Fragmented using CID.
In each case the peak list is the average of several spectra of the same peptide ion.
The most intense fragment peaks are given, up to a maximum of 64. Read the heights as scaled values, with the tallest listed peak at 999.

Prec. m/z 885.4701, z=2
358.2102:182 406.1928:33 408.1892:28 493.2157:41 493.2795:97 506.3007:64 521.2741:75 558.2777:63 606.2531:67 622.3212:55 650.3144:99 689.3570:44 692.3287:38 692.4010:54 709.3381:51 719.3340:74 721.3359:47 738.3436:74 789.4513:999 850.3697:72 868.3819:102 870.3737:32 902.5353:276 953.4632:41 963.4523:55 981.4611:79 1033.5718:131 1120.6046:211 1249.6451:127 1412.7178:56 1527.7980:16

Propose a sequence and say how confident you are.
  MLLYESMLPSVLFAR 99%

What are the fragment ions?
506.30 y4
692.40 y6
789.45 y7
902.54 y8
1033.57 y9
1120.60 y10
1249.65 y11
1412.72 y12
358.21 b3
521.27 b4
650.31 b5
868.38 b7
981.46 b8
719.33 b6-H2O
850.37 b7-H2O
963.45 b8-H2O
493.28 a4
622.32 a5
953.46 a8
406.19 int LYE
493.22 int LYES